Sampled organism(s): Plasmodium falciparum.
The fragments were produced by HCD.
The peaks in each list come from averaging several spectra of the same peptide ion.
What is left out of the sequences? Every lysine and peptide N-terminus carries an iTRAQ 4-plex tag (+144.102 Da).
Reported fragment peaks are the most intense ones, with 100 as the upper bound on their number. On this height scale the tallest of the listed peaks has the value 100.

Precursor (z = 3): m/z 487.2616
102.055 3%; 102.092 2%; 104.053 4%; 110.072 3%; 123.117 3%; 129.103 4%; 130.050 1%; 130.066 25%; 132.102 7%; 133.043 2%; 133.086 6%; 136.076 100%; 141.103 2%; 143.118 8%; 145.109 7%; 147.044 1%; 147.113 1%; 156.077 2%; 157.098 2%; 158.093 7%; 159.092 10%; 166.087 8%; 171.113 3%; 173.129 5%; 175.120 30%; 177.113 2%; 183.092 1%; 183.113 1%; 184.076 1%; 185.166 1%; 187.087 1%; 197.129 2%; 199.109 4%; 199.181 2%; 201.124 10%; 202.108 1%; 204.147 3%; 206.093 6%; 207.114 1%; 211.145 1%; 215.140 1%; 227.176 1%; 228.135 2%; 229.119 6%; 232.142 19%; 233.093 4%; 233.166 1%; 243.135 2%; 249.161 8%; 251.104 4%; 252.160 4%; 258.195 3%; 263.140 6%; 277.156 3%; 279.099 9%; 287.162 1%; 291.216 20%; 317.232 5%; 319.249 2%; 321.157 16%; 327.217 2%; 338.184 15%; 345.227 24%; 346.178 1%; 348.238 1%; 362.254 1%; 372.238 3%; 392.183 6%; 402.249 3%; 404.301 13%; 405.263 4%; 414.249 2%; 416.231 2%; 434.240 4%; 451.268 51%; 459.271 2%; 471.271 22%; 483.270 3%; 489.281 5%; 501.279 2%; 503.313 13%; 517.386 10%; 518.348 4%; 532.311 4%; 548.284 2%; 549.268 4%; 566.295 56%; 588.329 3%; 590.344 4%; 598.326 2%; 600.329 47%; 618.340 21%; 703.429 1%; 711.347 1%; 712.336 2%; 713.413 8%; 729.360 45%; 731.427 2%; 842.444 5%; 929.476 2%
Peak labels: 175.120: y1 +R, 338.184: y2 +Y, 451.268: y3 +L, 566.295: y4 +D, 729.360: y5 +Y, 842.444: y6 +L, 929.476: y7 +S, 232.142: b1 +S, 345.227: b2 +L, 618.340: b4 +WS, 731.427: b5 +L, 158.093: y1-NH3, 321.157: y2-NH3, 434.240: y3-NH3, 548.284: y4-H2O, 549.268: y4-NH3, 711.347: y5-H2O, 712.336: y5-NH3, 327.217: b2-H2O, 600.329: b4-H2O, 713.413: b5-H2O, 204.147: a1, 317.232: a2, 503.313: a3, 590.344: a4, 703.429: a5, 173.129: int SL-CO, 183.113: int SL-H2O, 201.124: int SL, 229.119: int DL, 249.161: int LY-CO, 251.104: int YD-CO, 277.156: int LY, 279.099: int YD, 392.183: int LYD, 136.076: imm(Y), 159.092: imm(W), 145.109: cleaved tag
Possible peptides:
- SLWSLYDLYR (confidence 99%)
PTMs: only the fixed ones; Theoretical neutral mass: 1458.7629 Da; Matched intensity: 69%; Bonds covered: 9 of 9